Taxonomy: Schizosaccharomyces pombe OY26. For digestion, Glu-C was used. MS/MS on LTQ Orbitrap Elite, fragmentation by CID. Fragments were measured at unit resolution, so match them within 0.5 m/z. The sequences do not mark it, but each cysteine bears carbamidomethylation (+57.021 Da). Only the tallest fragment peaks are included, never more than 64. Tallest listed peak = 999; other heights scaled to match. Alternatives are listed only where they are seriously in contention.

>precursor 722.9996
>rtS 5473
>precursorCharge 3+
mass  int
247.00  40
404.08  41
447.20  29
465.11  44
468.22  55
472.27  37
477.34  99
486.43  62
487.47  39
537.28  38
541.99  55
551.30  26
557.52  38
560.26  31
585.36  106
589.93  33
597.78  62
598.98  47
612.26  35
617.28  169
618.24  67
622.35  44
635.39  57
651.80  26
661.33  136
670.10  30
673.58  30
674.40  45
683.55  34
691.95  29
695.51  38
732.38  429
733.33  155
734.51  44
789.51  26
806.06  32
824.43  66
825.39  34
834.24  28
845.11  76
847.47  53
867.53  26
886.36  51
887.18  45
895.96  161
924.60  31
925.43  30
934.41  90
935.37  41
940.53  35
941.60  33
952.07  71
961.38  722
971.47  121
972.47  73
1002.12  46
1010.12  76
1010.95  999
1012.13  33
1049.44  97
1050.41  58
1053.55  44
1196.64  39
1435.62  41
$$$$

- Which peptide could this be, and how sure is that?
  {"M(ox)QKFATTFFDSDPRTMVE": "firm, 99%"}

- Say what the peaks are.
  b8-H2O²⁺ = 477.34, b4 = 551.30, b10²⁺ or y5-H2O = 617.28, b5 = 622.35, y5 = 635.39, y6 = 732.38, y6 isotope = 733.33, b7 = 824.43, b7 isotope = 825.39, b14²⁺ = 845.11, y7 = 847.47, y8 = 934.41, y8 isotope = 935.37, b16²⁺ = 961.38, b8 = 971.47, b8 isotope = 972.47, y17²⁺ or b17²⁺ = 1010.95, y9 = 1049.44, y9 isotope = 1050.41, y10 = 1196.64, b12 = 1435.62

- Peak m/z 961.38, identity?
  At m/z 961.38: b16²⁺, corresponding to the first 16 residues (MQKFATTFFDSDPRTM), charge 2+.

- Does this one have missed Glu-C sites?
  None were missed.